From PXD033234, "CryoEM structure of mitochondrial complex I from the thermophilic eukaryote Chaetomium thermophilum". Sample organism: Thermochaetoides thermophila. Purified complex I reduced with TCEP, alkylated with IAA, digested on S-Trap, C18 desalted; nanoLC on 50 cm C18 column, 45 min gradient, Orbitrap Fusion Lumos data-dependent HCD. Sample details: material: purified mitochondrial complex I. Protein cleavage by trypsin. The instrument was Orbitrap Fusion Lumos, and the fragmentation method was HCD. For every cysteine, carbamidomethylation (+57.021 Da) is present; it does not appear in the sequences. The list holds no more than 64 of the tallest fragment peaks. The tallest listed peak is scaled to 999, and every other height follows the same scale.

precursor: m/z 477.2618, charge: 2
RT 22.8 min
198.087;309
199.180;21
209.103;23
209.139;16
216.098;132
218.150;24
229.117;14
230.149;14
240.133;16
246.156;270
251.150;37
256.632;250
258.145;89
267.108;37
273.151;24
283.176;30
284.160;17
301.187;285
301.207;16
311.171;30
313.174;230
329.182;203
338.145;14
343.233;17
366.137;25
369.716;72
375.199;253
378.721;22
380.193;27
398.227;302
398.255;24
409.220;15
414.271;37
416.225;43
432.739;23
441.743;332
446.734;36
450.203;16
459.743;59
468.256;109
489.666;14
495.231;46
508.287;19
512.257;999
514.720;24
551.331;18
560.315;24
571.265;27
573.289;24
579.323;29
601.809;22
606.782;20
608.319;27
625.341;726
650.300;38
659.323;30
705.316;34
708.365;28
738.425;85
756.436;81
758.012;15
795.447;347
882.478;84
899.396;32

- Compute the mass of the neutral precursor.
  Neutral mass = 2 × (m/z − 1.00728) = 952.509 Da.

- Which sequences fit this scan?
  - ASGLIHEAR - 0.99

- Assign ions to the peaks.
  198.087 b3-H2O; 216.098 b3; 240.133 int(SGL-H2O); 246.156 y2; 251.150 int(IH); 256.632 y4^2; 258.145 int(SGL); 267.108 int(HE); 301.187 a4; 311.171 b4-H2O; 313.174 y5^2; 329.182 b4; 338.145 int(HEA); 369.716 y6^2; 375.199 y3; 380.193 int(IHE); 398.227 y7^2; 432.739 y8-H2O^2; 441.743 y8^2; 468.256 parent-H2O^2; 495.231 y4-NH3; 512.257 y4; 551.331 a6; 579.323 b6; 608.319 y5-NH3; 625.341 y5; 708.365 b7; 738.425 y6; 795.447 y7; 882.478 y8

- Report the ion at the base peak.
  The identity of the m/z 512.257 peak is y4: the last 4 residues (HEAR), charge 1+.

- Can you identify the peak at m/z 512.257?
  m/z: 512.257 | Ion: y4 | Description: the last 4 residues (HEAR), charge 1+

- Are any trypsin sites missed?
  None present.

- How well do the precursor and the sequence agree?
  We calculate m/z 477.2618, so the error is 0.0 ppm.